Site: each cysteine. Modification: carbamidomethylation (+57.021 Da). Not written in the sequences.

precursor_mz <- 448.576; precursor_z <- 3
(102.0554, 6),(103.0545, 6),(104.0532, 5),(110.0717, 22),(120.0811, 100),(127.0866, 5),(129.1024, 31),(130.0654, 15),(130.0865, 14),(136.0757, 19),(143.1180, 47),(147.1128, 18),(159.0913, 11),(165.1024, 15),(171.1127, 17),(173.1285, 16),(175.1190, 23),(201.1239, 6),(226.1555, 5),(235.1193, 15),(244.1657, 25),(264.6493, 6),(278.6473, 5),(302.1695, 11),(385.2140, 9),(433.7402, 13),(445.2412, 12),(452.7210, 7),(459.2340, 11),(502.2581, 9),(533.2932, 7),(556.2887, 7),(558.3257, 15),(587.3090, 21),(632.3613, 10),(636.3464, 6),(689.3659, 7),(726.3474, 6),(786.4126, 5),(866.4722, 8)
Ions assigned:
a_2	143.1180
imm. W	159.0913
b_2	171.1127
y_1	175.1190
y_5^2	302.1695
y_7^2	452.7210
y_8^2	502.2581
y_10^2	587.3090
Hits:
- AVGIVWDANSRR - 0.90
Share of listed intensity explained: 24%
Backbone bonds with an ion: 5 of 11
Source protein: Exocyst complex component 7 (EmuJ_000685800, A0A068Y494)
Protein positions: 306-317
Observed mass: 1342.706 Da
Stretches of unproven order: A1-V2, G3-I4, W6-D7, A8-R11

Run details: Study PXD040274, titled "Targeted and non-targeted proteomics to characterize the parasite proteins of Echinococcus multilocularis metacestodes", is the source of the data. The sample was obtained from Echinococcus multilocularis. Vesicle tissue lysed in 8 M urea, reduced, alkylated, short SDS-PAGE, lane cut into five slices, in-gel trypsin digestion; nanoLC C18 40-min gradient on Q Exactive, data-dependent top-10 label-free acquisition. Recorded for this sample: material: metacestode vesicle tissue; method: nanoLC C18, Q Exactive, data-dependent label-free. The proteins underwent trypsin digestion. Fragmentation by HCD.